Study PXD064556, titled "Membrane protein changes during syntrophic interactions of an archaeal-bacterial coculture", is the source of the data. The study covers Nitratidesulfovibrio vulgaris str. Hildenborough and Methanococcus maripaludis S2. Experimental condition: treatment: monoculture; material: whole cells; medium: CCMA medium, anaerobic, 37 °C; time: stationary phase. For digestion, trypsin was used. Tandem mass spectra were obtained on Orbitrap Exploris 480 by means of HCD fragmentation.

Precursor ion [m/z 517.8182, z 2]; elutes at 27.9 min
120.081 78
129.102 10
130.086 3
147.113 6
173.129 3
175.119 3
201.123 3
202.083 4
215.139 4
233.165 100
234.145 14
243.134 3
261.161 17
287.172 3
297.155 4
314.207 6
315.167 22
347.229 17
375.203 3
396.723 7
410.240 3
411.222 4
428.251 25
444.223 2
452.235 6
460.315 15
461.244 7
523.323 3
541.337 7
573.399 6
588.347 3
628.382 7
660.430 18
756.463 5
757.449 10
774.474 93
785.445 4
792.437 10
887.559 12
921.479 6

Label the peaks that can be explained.
147.113 y1 +K, 234.145 y2 +S, 347.229 y3 +I, 460.315 y4 +I, 573.399 y5 +I, 660.430 y6 +S, 774.474 y7 +N, 887.559 y8 +I, 261.161 b2 +FI, 375.203 b3 +N, 129.102 y1-H2O, 130.086 y1-NH3, 756.463 y7-H2O, 757.449 y7-NH3, 444.223 b4-H2O, 233.165 a2, 173.129 int SI-CO, 201.123 int SI, 202.083 int NS, 297.155 int INS-H2O, 314.207 int SII, 315.167 int INS, 428.251 int INSI, 120.081 F immonium

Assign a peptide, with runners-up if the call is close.
FINSIIISK
Probability correct: 0.99
Also possible: nothing close

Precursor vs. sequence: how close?
m/z calculated: 517.8159. Resulting error: +4.5 ppm.